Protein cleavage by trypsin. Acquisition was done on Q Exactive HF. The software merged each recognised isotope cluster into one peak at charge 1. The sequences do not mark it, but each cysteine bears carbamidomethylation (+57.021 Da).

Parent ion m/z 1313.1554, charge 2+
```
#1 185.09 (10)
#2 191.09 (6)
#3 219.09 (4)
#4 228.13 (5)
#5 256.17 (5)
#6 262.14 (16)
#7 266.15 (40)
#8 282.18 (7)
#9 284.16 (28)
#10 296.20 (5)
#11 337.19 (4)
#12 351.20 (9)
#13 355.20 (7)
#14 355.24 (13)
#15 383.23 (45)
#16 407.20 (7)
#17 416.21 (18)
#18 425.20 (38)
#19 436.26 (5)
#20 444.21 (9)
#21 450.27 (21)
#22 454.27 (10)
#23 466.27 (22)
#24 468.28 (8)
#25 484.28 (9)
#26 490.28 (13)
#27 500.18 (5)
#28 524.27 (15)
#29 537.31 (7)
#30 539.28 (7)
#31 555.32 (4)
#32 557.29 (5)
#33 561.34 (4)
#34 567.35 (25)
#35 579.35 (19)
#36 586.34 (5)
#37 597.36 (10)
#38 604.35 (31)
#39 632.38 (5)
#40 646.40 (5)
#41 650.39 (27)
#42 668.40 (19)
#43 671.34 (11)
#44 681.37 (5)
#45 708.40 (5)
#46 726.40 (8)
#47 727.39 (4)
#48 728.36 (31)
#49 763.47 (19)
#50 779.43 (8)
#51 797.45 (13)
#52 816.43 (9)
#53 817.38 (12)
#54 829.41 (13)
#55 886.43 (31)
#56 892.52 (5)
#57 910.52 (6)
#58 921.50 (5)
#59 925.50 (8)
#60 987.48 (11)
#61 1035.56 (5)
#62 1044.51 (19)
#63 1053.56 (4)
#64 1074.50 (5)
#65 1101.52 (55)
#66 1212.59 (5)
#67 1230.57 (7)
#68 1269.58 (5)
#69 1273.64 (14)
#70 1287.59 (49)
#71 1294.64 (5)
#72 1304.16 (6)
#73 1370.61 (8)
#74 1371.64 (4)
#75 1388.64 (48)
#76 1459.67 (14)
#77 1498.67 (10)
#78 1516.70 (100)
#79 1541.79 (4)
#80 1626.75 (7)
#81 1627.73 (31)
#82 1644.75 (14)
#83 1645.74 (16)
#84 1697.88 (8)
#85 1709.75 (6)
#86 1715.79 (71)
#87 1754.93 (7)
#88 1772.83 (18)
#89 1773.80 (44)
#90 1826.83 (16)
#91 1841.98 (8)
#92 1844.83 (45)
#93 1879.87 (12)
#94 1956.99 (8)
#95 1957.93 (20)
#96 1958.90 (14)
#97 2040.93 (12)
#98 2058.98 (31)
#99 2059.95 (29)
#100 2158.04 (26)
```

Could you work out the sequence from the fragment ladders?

A neutral mass of 2624.296 Da follows from the precursor at m/z 1313.1554 with charge 2+.

For the y series, read from the C-terminus and start from water plus a proton (19.018):
y2 262.14: +243.12 = perhaps D + K, or R + S (order unknown)
y3 425.20: +163.06 = Y
y4 524.27: +99.07 = V
y5 671.34: +147.07 = F
y6 728.36: +57.02 = G
y7 829.41: +101.05 = T
y8 886.43: +57.02 = G
y9 987.48: +101.05 = T
y10 1044.51: +57.03 = G
y11 1101.52: +57.01 = G
y12 1230.57: +129.05 = E
y13 1287.59: +57.02 = G
y14 1388.64: +101.05 = T
y15 1459.67: +71.03 = A
y16 1516.70: +57.03 = G
y17 1644.75: +128.05 = Q
y18 1715.79: +71.04 = A
y19 1844.83: +129.04 = E
y20 1957.93: +113.10 = L/I
y21 2058.98: +101.05 = T
y22 2158.04: +99.06 = V
Gap between the last y ion and the whole peptide (MH+): 467.26 = a gap (residues unknown)

b series, N-terminal residue first, counted from a proton (1.007):
b(n) 282.18: +281.17 = a gap (residues unknown)
b(n) 468.28: +186.10 = perhaps S + V (order unknown)
b(n) 567.35: +99.07 = V
b(n) 668.40: +101.05 = T
b(n) 910.52: +242.12 = perhaps E + L/I, or K + N, or N + Q (order unknown)

Putting the steps together: [gap 281.17][gap 186.10]VTLEAQGATGEGGTGTGFVY[gap 243.12]. This is not a full sequence. I and L are not distinguished.

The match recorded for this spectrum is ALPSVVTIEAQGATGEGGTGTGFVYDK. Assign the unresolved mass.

- ALP: calculated 281.174, observed 281.17
- SV: calculated 186.100, observed 186.10
- DK: calculated 243.122, observed 243.12
The whole peptide comes to 2624.297 Da, against 2624.296 measured.

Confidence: 99%
Interpreted peaks:
y2 262.14
y3 425.20
y4 524.27
y5 671.34
y6 728.36
y7 829.41
y8 886.43
y9 987.48
y10 1044.51
y11 1101.52
y12 1230.57
y13 1287.59
y14 1388.64
y15 1459.67
y16 1516.70
y17 1644.75
y18 1715.79
y19 1844.83
y20 1957.93
y21 2058.98
y22 2158.04
b3 282.18
b5 468.28
b6 567.35
b7 668.40
b9 910.52
y3-H2O 407.20
y13-H2O 1269.58
y14-H2O 1370.61
y16-H2O 1498.67
y17-H2O 1626.75
y17-NH3 1627.73
y19-H2O 1826.83
y21-H2O 2040.93
y25-NH3 2+ 1212.59
b4-H2O 351.20
b5-H2O 450.27
b7-H2O 650.39
b8-H2O 763.47
b9-H2O 892.52
precursor-H2O 2+ 1304.16
internal PS 185.09
internal PSV-H2O 266.15
internal PSV 284.16
internal PSVV 383.23
internal PSVVT 484.28
internal PSVVTI 597.36